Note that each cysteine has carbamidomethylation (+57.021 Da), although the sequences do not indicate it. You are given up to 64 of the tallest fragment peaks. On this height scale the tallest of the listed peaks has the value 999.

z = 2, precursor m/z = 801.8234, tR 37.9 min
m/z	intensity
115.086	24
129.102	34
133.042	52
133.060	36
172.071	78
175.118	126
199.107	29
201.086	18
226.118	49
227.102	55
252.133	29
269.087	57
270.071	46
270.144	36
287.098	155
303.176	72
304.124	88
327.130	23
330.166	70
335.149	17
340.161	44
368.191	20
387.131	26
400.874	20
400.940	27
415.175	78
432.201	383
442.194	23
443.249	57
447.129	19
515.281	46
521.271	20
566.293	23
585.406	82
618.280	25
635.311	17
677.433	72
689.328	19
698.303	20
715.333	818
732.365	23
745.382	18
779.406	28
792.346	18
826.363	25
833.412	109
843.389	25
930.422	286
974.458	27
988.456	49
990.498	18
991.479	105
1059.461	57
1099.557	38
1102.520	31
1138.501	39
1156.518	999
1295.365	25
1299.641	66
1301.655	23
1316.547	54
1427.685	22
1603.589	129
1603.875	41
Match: GNDCPESQPWPCR 0.99
Monoisotopic mass: 1601.6351 Da
Mass error: -1.8 ppm
Bond coverage: 11 of 12
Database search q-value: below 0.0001
Protein: Prohormone-4 (G4LZA8)
Organism: Schistosoma mansoni
Precursor neutral mass: 1601.632 Da
Peaks accounted for:
133.04: imm(C(cam))
172.07: b2
175.12: y1
199.11: int. PE-CO
226.12: int. QP
227.10: int. PE
269.09: b3-H2O
270.07: b3-NH3
287.10: b3
335.15: y2
387.13: int. CPE
415.18: y3-NH3
432.20: y3
442.19: int. PESQ
447.13: b4
618.28: y4
698.30: y5-NH3
715.33: y5
826.36: y6-NH3
843.39: y6
930.42: y7
1059.46: y8
1138.50: y9-H2O
1156.52: y9
1316.55: y10

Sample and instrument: The sample was taken from Schistosoma mansoni. The sample: material: esophageal fragment of adult worm; time: adult, 45 days after mouse infection. Digestion was done with trypsin. Instrument for these spectra: Q Exactive HF.